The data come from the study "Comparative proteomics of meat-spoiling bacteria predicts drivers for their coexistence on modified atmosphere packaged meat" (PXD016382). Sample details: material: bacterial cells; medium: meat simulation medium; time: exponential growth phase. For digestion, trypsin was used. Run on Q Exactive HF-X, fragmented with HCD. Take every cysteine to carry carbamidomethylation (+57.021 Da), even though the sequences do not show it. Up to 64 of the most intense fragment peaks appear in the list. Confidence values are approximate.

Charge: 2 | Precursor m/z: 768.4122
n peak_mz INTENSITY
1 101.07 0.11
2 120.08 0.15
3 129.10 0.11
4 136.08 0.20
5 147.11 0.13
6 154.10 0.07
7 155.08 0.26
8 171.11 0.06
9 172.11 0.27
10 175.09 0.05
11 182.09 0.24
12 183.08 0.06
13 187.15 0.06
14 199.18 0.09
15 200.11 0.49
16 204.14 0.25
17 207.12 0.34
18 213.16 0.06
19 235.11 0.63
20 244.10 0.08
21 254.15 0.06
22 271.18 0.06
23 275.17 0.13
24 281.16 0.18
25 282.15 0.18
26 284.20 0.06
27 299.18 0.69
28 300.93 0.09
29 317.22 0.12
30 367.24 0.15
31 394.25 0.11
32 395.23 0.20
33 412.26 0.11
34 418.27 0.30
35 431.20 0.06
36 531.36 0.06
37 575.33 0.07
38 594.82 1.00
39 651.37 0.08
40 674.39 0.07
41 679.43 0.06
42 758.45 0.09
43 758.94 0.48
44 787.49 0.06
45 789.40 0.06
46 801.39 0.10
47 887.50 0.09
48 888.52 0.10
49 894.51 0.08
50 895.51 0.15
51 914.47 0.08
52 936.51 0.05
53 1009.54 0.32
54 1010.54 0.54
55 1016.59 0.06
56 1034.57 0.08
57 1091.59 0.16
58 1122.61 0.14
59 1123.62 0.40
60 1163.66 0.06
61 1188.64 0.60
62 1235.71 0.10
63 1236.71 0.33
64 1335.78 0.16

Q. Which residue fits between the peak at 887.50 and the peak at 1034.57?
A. Observed 147.07, residue mass 147.07, matched to phenylalanine (F).

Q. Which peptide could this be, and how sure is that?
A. SFIPGFEEQLIGAK (90%)

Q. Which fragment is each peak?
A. Imm-Q 101.07; Imm-F 120.08; y1-H2O+ 129.10; y1+ 147.11; a2+ 207.12; b2+ 235.11; y3+ 275.17; internal-LIG 284.20; internal-QLIG 412.26; internal-PGFE 431.20; y11++ 594.82; y12++ 651.37; y7+ 758.45; y8+ 887.50; y9+ 1034.57; y10+ 1091.59; y11+ 1188.64